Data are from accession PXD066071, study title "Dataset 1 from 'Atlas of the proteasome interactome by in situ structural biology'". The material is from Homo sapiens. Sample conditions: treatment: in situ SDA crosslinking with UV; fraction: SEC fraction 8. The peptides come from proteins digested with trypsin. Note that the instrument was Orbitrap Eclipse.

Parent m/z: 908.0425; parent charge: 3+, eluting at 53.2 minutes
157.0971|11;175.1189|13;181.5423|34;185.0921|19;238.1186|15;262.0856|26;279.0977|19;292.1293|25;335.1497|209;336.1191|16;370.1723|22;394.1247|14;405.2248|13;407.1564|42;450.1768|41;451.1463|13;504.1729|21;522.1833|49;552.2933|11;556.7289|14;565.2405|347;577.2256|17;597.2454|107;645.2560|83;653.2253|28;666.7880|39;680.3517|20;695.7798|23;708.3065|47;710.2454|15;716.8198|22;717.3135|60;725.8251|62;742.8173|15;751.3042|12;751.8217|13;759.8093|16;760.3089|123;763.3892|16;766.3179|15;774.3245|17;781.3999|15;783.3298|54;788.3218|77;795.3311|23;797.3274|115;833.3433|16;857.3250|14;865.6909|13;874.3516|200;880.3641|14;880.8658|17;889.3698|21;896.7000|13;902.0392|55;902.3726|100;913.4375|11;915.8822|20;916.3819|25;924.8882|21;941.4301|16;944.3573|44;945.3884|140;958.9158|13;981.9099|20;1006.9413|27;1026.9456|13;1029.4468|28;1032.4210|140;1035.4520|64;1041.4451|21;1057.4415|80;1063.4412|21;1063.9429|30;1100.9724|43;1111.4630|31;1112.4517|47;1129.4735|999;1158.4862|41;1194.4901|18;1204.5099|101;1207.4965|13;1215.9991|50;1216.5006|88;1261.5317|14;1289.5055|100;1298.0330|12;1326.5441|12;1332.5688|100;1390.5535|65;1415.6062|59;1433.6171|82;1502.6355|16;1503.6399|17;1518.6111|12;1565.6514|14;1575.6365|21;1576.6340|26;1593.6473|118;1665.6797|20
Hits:
1) AGYDDMGPHIFQTC(cam)PSANYFDC(cam)R [0.99]
Share of listed intensity explained: 90% | Protein match: Proteasome subunit alpha type-1 (PSMA1, P25786) | Position in protein: 135-157 | Protein's organism: Homo sapiens | Neutral mass: 2721.106 Da | Residues the ladder does not order: A1-Y3, P8-H9
Peak annotations: 157.10: int(PS-CO); 175.12: y1+; 185.09: int(PS); 262.09: int(TC(cam)); 279.10: int(YD); 292.13: b3+; 335.15: y2+; 336.12: int(GYD); 370.17: int(PSAN); 394.12: int(YDD); 405.22: int(GPHI); 407.16: b4+; 450.18: y3+; 451.15: int(GYDD); 504.17: b5-H2O+; 522.18: b5+; 556.73: y9-NH3++; 565.24: y9++; 597.25: y4+; 645.26: y10++; 653.23: b6+; 666.79: b12++; 695.78: y11++; 708.31: b13-H2O++; 710.25: b7+; 717.31: b13++; 759.81: y12++; 760.31: y5+; 788.32: b14-H2O++; 797.33: b14++; 833.34: y13++; 857.33: y6-NH3+; 874.35: y6+; 880.36: b16-H2O++; 880.87: b16-H2O++ iso1; 889.37: b16++; 902.04: p-H2O+++; 902.37: p-NH3+++; 915.88: b17-H2O++; 916.38: b17-NH3++; 924.89: b17++; 944.36: b9+; 945.39: y7+; 981.91: b18++; 1006.94: y16++; 1026.95: y17-NH3++; 1029.45: a10+; 1032.42: y8+; 1035.45: y17++; 1057.44: b10+; 1063.44: b19++; 1063.94: b19++ iso1; 1100.97: y18++; 1111.46: y9-H2O+; 1112.45: y9-NH3+; 1129.47: y9+; 1158.49: y19++; 1194.49: b21++; 1204.51: b11+; 1207.50: y20-NH3++; 1216.00: y20++; 1216.50: y20++ iso1; 1289.51: y10+; 1332.57: b12+; 1390.55: y11+; 1415.61: b13-H2O+; 1433.62: b13+; 1518.61: y12+; 1565.65: a14+; 1575.64: b14-H2O+; 1576.63: b14-NH3+; 1593.65: b14+; 1665.68: y13+